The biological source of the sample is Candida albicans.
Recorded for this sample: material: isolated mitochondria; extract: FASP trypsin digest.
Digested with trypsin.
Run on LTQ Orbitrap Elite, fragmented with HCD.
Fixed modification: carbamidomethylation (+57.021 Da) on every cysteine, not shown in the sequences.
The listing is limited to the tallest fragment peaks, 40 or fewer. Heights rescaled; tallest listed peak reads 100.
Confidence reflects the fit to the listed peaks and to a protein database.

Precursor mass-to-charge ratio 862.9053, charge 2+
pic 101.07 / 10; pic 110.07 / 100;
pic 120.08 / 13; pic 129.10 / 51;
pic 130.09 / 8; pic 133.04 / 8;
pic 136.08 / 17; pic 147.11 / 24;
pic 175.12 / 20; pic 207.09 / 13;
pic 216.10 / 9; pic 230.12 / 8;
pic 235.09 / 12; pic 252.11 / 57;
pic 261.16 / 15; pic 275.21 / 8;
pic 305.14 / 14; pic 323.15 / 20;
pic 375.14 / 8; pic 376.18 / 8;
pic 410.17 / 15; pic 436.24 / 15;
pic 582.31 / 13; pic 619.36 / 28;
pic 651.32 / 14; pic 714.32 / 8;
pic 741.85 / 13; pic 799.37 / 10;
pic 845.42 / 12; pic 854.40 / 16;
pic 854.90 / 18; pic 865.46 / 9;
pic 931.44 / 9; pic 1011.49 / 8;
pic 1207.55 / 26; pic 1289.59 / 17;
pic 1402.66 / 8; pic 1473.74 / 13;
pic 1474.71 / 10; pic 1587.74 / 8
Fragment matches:
* 110.07 = imm H
* 252.11 = b2
* 129.10 = y1-H2O
* 147.11 = y1
* 323.15 = b3
* 854.90 = prec-NH3++ isotope
* 1289.59 = y10
* 136.08 = imm Y
* 854.40 = prec-NH3++
* 436.24 = b4
* 305.14 = b3-H2O
* 120.08 = imm F
* 582.31 = y4
* 235.09 = b2-NH3
* 1011.49 = y8
* 275.21 = y2
* 133.04 = imm C(cam)
* 130.09 = y1-NH3
* 714.32 = b6
Call: HNALYDNSLDCFKK
Confidence: 0.90
Modifications: only the fixed ones; Formula: C75H113N21O24S; Monoisotopic mass: 1723.7988 Da; Matched intensity: 62%; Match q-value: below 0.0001; Species: Candida albicans; Order not shown by the fragments: H1-N2, Y5-D6, N7-D10, C11-F12